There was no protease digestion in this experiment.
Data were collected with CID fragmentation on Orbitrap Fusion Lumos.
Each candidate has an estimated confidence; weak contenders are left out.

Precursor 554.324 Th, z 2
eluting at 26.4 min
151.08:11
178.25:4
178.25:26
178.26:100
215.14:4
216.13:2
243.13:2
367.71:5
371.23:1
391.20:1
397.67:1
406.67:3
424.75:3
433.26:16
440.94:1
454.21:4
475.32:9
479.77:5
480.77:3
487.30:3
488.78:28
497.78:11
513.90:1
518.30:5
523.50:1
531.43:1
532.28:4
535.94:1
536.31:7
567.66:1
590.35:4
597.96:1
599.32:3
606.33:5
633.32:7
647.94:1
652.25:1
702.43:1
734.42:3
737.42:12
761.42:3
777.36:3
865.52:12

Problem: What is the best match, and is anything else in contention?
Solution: IEKFDKSKL
Probability correct: 0.99

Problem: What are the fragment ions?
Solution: y4 475.32; y5 590.35; y6 737.42; y7 865.52; y7^2 433.26; y8^2 497.78; b2 243.13; b3 371.23; b4 518.30; b5 633.32; b6 761.42; b8^2 488.78; y7-NH3^2 424.75; b8-H2O^2 479.77; a2 215.14

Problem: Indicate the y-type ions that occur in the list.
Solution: y4, y5, y6, y7 and y8.